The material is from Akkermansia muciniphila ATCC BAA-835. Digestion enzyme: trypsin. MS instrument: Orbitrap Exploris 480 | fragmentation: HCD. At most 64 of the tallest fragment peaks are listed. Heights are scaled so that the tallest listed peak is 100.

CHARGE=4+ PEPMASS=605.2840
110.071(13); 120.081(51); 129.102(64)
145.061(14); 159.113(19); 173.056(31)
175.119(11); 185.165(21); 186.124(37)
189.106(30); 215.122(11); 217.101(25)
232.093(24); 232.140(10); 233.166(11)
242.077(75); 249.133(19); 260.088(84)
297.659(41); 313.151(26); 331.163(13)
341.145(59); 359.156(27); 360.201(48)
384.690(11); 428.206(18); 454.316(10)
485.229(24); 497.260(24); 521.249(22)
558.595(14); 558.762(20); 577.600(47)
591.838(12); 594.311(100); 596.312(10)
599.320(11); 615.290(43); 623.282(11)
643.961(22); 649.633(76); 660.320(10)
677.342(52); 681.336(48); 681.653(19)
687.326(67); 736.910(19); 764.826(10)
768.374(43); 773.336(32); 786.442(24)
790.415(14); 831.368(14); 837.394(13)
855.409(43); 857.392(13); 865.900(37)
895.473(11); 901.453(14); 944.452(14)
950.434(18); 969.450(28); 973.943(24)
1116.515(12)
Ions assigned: [(175.119, "y1 +R"), (232.140, "y2 +G"), (360.201, "y4 +GA"), (497.260, "y5 +H"), (249.133, "y5²⁺"), (594.311, "y6 +P"), (297.659, "y6²⁺"), (681.336, "y7 +S"), (768.374, "y8 +S"), (384.690, "y8²⁺"), (855.409, "y9 +S"), (428.206, "y9²⁺"), (969.450, "y10 +N"), (485.229, "y10²⁺"), (1116.515, "y11 +F"), (558.762, "y11²⁺"), (623.282, "y12²⁺ +E"), (773.336, "y15²⁺ +GNE"), (837.394, "y16²⁺ +K"), (558.595, "y16³⁺"), (865.900, "y17²⁺ +G"), (577.600, "y17³⁺"), (615.290, "y18³⁺ +I"), (973.943, "y19²⁺ +C"), (649.633, "y19³⁺"), (687.326, "y20³⁺ +I"), (173.056, "b2 +DG"), (260.088, "b3 +S"), (359.156, "b4 +V"), (764.826, "y15-NH3²⁺"), (857.392, "y17-NH3²⁺"), (242.077, "b3-H2O"), (341.145, "b4-H2O"), (145.061, "a2"), (232.093, "a3"), (331.163, "a4"), (186.124, "GK internal"), (189.106, "IC-CO internal"), (217.101, "IC internal"), (110.071, "H immonium"), (120.081, "F immonium")]
Best match: DGSVICIGKGNEEFNSSSPHGAGR
Confidence: very high
Mods: none
Chemical formula: C99H156N32O37S
Error: +1.6 ppm
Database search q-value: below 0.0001
Protein: 3'-phosphate/5'-hydroxy nucleic acid ligase (Amuc_0909, B2UQK6)
Taxon: Akkermansia muciniphila
Stretches of unproven order: D1-G2, G10-E12, G21-A22